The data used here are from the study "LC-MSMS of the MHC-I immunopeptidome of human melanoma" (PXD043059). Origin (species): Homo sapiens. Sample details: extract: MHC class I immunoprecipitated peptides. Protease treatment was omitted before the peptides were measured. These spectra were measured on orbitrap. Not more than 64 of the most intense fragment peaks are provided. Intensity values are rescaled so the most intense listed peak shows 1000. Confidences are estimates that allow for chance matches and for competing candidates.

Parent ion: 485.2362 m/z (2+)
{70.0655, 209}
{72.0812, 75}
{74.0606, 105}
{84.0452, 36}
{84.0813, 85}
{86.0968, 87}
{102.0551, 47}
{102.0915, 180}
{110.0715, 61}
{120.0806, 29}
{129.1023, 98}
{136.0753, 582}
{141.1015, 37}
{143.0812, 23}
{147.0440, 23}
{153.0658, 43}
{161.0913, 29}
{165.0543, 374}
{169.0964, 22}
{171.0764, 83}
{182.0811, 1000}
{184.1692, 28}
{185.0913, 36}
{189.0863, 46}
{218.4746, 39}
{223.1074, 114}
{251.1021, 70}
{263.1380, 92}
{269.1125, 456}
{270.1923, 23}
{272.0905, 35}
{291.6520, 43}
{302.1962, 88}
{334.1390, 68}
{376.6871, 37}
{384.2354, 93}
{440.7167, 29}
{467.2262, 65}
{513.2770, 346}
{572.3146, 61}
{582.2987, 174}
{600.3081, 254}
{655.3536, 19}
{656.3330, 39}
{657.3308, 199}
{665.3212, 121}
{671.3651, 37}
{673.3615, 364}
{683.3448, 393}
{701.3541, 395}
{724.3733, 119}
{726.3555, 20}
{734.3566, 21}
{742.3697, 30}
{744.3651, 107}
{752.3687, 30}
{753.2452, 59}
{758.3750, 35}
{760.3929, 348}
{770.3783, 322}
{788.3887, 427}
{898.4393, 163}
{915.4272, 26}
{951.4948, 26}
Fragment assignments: 182.0811 [y1+ +Y], 269.1125 [y2+ +S], 270.1923 [b2+ +RL], 384.2354 [b3+ +N], 513.2770 [b4+ +E], 600.3081 [b5+ +S], 701.3541 [b6+ +T], 788.3887 [b7+ +S], 251.1021 [y2-H2O+], 582.2987 [b5-H2O+], 291.6520 [b5-H2O++], 683.3448 [b6-H2O+], 770.3783 [b7-H2O+], 572.3146 [a5+], 673.3615 [a6+], 760.3929 [a7+], 161.0913 [internal-ST-CO], 171.0764 [internal-ST-H2O], 189.0863 [internal-ST], 74.0606 [imm. T], 84.0452 [imm. E-H2O], 86.0968 [imm. L/I], 102.0551 [imm. E], 136.0753 [imm. Y]
Likeliest peptide: RLNESTSY
ID confidence: 0.99
Could also be: n/a
Modified residues: none
Elemental formula: C40H64N12O16
Error: +1.6 ppm
Intensity explained: 66%
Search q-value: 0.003